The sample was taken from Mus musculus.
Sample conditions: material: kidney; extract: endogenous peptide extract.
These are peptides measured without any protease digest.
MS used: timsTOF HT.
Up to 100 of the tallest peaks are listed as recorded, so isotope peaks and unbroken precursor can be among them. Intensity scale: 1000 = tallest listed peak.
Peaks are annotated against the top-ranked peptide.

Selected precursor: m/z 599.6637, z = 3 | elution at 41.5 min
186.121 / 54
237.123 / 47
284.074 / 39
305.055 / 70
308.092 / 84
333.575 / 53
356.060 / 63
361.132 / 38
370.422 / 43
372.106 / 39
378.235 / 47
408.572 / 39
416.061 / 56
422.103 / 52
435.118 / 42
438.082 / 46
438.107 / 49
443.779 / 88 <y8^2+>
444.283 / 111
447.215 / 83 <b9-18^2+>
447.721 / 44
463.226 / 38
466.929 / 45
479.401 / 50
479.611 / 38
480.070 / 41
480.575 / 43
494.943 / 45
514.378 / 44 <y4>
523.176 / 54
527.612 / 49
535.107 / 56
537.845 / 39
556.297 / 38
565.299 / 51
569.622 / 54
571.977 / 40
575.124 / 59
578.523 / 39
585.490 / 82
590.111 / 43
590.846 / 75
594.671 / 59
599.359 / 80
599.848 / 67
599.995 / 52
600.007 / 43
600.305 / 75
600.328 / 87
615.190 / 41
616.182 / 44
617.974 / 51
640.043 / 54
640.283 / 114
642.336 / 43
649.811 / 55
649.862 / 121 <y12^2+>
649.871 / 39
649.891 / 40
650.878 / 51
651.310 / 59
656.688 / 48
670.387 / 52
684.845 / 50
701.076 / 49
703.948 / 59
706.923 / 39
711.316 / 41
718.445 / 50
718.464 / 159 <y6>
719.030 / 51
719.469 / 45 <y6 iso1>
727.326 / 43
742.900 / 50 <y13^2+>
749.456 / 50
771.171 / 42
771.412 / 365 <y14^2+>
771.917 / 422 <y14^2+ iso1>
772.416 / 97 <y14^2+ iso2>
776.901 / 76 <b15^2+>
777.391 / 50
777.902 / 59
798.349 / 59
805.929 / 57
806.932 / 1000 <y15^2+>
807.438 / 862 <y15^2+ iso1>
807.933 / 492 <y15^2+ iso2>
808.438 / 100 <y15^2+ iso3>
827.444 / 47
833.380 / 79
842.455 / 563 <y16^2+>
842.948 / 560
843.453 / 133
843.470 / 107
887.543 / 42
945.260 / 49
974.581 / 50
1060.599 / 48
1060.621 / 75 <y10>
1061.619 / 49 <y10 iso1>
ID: LAAGWTHSSPAGFRLLL (confidence 99%)
Modifications: none | Theoretical neutral mass: 1795.9733 Da | Matched intensity: 49% | Protein: Acyl-coenzyme A diphosphatase NUDT19 (Nudt19, P11930) | Location: 15-31 | Protein's organism: Mus musculus | Order not shown by the fragments: T6-H7, P10-A11, G12-F13, R14-L15